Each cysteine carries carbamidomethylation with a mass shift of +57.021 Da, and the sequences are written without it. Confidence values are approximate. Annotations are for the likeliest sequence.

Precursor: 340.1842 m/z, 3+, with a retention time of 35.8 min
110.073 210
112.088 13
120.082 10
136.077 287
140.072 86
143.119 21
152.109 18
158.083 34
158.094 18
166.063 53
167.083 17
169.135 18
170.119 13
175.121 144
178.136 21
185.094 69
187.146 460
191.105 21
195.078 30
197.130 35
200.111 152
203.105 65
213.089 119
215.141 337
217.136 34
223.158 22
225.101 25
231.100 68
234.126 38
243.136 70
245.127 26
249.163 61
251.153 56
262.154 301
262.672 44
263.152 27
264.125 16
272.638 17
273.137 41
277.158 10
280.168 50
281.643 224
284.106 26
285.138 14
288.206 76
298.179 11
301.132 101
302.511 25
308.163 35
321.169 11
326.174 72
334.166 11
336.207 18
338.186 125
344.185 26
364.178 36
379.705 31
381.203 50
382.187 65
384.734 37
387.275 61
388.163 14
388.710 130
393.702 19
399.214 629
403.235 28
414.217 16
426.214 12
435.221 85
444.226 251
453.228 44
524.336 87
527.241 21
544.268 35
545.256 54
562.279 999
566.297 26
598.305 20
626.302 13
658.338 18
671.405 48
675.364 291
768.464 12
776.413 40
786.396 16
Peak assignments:
562.279 → y4
399.214 → y3
215.141 → a2
262.154 → y2
675.364 → y5
136.077 → immonium Y
444.226 → y7-H2O^2
281.643 → y4^2
110.073 → immonium H
200.111 → y3^2
175.121 → y1
388.710 → y6^2
338.186 → y5^2
213.089 → internal ET-H2O
301.132 → internal YH
326.174 → b3-H2O
243.136 → b2
231.100 → internal ET
382.187 → y3-NH3
203.105 → internal ET-CO
249.163 → internal LY-CO
545.256 → y4-NH3
381.203 → y3-H2O
453.228 → y7^2
273.137 → internal YH-CO
776.413 → y6
544.268 → y4-H2O
379.705 → y6-H2O^2
344.185 → b3
245.127 → y2-NH3
225.101 → internal HS
191.105 → y3-H2O^2
158.094 → y1-NH3
658.338 → y5-NH3
272.638 → y4-H2O^2
414.217 → internal LYH
388.163 → internal YHS
112.088 → immonium R-NH3
277.158 → internal LY
Candidate: LETLYHSR
Confidence: 99%
Also possible: n/a
Elemental formula: C45H71N13O14; Theoretical neutral mass: 1017.5243 Da; Error: +6.3 ppm; Intensity explained: 73%; Source protein: SLAM family member 8 (SLAMF8, Q9P0V8); Precursor neutral mass: 1017.531 Da; Order taken from the database: none

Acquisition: The sample under study is from Homo sapiens. Fragment ions were generated by HCD.